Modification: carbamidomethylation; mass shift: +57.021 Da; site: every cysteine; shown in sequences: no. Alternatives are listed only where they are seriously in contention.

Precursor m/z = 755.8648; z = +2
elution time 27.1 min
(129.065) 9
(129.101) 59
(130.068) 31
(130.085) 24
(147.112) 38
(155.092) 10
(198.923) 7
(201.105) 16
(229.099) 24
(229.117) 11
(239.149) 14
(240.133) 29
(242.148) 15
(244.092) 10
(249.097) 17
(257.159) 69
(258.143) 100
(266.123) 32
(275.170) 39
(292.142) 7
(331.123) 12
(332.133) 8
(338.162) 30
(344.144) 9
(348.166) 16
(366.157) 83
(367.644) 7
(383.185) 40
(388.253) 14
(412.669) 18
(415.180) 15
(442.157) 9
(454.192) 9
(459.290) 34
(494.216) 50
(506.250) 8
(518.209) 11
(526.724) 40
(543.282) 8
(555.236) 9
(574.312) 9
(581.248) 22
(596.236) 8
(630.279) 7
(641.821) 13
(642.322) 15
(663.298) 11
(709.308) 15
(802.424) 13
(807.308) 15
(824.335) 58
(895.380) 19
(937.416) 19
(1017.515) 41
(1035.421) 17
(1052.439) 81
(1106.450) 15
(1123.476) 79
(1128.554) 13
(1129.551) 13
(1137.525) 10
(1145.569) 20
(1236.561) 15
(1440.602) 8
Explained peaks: 129.101 [y(1)-H2O]; 130.068 [a(1)]; 130.085 [y(1)-NH3]; 147.112 [y(1)]; 201.105 [a(2)]; 229.099 [b(2)]; 229.117 [int DL]; 242.148 [int IQ]; 244.092 [int QD]; 257.159 [y(2)-H2O]; 258.143 [y(2)-NH3]; 266.123 [int HQ]; 275.170 [y(2)]; 331.123 [int SQD]; 338.162 [a(3)]; 344.144 [int DLD]; 366.157 [b(3)]; 388.253 [y(3)]; 412.669 [b(7)^2]; 415.180 [int DLDA]; 459.290 [y(4)]; 494.216 [b(4)]; 518.209 [b(9)-NH3^2]; 526.724 [b(9)^2]; 574.312 [y(5)]; 581.248 [b(5)]; 641.821 [y(11)^2]; 642.322 [y(11)^2 isotope]; 709.308 [b(6)]; 802.424 [y(7)]; 807.308 [b(7)-NH3]; 824.335 [b(7)]; 937.416 [b(8)]; 1017.515 [y(9)]; 1035.421 [b(9)-NH3]; 1052.439 [b(9)]; 1106.450 [b(10)-NH3]; 1123.476 [b(10)]; 1128.554 [y(10)-NH3]; 1129.551 [y(10)-NH3 isotope]; 1145.569 [y(10)]; 1236.561 [b(11)]
Leading candidate: [+26.0157]-MAHQSQDLDAIQK
Conf.: probable, 85%
Modifications: an acetaldehyde adduct on the N-terminus
Error: -6.3 ppm
Intensity explained: 82%
Backbone bonds with an ion: 11 of 12
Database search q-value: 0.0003
Taxon: Flavobacterium johnsoniae
Observed mass: 1509.715 Da
Residues the ladder does not order: M1-A2

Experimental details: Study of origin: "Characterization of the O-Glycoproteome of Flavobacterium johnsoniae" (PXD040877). organism=Flavobacterium johnsoniae UW101. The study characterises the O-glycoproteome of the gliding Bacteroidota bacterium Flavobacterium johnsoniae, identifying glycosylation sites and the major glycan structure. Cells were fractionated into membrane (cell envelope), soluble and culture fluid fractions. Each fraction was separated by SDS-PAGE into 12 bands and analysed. Digestion protease: trypsin. MS instrument: Orbitrap Fusion Lumos.